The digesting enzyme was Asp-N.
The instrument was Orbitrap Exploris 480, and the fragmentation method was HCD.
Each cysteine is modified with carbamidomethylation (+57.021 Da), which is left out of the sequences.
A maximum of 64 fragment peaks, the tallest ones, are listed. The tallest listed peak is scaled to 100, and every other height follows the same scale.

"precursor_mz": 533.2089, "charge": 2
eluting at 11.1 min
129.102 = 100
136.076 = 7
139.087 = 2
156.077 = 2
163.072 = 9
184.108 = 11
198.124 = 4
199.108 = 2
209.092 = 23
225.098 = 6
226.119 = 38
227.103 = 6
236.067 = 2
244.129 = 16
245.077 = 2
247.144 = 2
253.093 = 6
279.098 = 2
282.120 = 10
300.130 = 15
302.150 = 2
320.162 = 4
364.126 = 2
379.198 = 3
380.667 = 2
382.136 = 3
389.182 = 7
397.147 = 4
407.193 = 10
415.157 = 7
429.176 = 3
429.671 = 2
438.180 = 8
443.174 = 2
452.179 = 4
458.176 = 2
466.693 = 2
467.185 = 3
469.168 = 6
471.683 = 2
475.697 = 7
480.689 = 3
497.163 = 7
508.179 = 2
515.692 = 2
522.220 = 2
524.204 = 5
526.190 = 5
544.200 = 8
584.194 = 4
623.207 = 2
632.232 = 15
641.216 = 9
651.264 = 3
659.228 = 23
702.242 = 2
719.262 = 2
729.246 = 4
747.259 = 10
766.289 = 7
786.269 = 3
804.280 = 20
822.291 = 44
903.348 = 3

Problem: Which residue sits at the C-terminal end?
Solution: The residue is glycine (G).

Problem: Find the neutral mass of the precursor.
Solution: (m/z − 1.00728) × 2 = 1064.403 Da.

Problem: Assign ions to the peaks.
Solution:
  822.291 y7+
  226.119 b2-H2O+
  659.228 y6+
  804.280 y7-H2O+
  244.129 b2+
  300.130 y3+
  407.193 b3+
  282.120 y3-H2O+
  163.072 y2+
  641.216 y6-H2O+
  544.200 y5+
  766.289 b6+
  497.163 internal DEDH
  136.076 imm Y
  415.157 y4+
  389.182 b3-H2O+
  475.697 y8++
  469.168 internal EDHS
  253.093 internal DH
  227.103 b2-NH3+
  225.098 internal HS
  524.204 precursor-H2O++
  526.190 y5-H2O+
  452.179 b7++
  397.147 y4-H2O+
  467.185 y8-NH3++
  651.264 b5+
  382.136 internal EDH
  903.348 b7+
  379.198 a3+
  279.098 internal YD
  522.220 b4+
  466.693 y8-H2O++
  364.126 internal EDH-H2O
  443.174 b7-H2O++
  245.077 internal DE

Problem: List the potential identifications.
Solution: DKYDEDHSG [very high, 99%]

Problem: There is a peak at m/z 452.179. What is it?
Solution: At m/z 452.179: b7++, corresponding to the first 7 residues (DKYDEDH), charge 2+.

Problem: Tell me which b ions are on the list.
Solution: b2, b3, b4, b5, b6 and b7.

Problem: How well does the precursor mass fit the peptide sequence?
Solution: Error in ppm: -1.3 (calculated m/z 533.2096).

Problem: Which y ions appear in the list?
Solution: y2, y3, y4, y5, y6, y7 and y8.